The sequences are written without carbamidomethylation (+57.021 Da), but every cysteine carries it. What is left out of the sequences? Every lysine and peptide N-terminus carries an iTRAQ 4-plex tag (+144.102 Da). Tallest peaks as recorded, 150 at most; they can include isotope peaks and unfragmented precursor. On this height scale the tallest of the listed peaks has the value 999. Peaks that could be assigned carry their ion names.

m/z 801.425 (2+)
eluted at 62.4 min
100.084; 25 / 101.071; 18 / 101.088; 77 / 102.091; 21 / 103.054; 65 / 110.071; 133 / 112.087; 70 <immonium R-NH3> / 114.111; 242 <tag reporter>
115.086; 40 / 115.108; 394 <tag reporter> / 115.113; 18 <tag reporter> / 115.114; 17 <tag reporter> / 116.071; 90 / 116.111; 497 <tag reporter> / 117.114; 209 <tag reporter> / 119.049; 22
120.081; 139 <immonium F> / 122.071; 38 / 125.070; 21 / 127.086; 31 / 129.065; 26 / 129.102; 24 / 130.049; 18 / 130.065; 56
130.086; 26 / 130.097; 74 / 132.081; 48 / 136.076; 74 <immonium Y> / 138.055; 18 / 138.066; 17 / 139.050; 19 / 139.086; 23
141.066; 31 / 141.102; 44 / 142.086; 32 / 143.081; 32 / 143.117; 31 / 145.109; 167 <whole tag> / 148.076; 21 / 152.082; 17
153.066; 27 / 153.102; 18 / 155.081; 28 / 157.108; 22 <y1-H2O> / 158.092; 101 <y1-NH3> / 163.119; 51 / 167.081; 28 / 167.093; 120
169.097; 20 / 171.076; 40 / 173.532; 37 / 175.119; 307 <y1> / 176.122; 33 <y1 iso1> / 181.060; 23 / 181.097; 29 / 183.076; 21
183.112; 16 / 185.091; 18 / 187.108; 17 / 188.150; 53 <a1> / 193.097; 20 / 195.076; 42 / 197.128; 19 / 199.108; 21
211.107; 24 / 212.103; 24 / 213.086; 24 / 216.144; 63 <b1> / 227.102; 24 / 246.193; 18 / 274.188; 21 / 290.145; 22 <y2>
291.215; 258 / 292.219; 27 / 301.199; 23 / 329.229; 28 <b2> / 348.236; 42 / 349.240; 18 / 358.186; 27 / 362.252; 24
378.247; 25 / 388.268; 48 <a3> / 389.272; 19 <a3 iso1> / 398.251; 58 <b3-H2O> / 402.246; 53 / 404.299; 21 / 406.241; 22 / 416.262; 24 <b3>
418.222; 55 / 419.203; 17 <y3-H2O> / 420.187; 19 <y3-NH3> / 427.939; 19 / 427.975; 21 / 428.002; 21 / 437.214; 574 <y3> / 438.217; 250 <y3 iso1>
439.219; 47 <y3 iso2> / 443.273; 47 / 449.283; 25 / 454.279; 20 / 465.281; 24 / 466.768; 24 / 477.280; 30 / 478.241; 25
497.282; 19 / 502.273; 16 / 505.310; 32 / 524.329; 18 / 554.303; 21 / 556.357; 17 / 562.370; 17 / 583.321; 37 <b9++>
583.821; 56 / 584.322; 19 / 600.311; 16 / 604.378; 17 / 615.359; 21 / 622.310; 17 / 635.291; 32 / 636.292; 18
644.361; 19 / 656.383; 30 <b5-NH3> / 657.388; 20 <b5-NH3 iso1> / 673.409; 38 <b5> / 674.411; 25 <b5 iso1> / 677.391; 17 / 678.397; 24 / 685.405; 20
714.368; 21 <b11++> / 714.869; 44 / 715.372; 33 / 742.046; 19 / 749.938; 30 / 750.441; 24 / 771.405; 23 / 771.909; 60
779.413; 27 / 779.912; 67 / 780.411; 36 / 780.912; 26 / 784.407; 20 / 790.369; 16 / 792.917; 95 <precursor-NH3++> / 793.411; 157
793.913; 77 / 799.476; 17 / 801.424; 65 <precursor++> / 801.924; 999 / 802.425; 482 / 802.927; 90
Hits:
1. AISTRYTLDFDR (98%)
Molecular formula: C68[13C]3H112N19[15N]O22
Theoretical neutral mass: 1600.8331 Da
Intensity explained: 42%
Bonds covered: 7 of 11
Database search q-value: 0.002
Organism: Homo sapiens
Neutral mass: 1600.835 Da

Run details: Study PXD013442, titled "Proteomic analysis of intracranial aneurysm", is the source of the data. Species: Homo sapiens. Recorded for this sample: material: brain vessel tissue; groups in itraq mix: control and three intracranial aneurysm subgroups (pooled). The digestion used trypsin. The instrument in this experiment was LTQ Orbitrap; ions were fragmented by HCD.